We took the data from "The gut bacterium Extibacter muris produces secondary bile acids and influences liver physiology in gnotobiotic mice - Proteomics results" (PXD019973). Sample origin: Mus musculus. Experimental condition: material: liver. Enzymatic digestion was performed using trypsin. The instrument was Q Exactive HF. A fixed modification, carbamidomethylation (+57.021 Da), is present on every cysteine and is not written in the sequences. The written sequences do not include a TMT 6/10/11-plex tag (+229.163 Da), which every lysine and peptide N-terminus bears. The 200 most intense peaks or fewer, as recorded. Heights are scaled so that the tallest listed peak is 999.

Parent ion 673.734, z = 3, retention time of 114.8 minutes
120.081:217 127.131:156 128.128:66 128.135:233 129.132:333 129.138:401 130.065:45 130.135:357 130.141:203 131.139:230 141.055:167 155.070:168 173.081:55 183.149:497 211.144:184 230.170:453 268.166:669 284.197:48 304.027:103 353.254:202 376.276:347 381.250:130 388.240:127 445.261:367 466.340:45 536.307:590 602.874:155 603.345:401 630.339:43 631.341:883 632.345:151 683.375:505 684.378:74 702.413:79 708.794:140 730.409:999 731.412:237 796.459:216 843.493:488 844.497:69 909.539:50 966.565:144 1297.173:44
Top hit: SAGWVIPIGLLFCK
Est. probability: 0.99
Modifications: only the fixed ones; Molecular formula: C91[13C]8H157N19[15N]2O21S; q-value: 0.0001; Order taken from the database: S1-A2, P7-I8
Marked peaks:
y1	376.276
y2	536.307
y3	683.375
y4	796.459
y5	909.539
y6	966.565
b2	388.240
b3	445.261
b4	631.341
b5	730.409
b6	843.493
a4	603.345
a5	702.413
int(IP-CO)	183.149
int(IP)	211.144
int(PIG)	268.166
int(IGL)	284.197
int(IPIG)	381.250
imm(F)	120.081
whole tag	230.170
reporter	127.131
reporter	128.128
reporter	128.135
reporter	129.132
reporter	129.138
reporter	130.135
reporter	130.141
reporter	131.139
b4 isotope	632.345
y3 isotope	684.378
b5 isotope	731.412
b6 isotope	844.497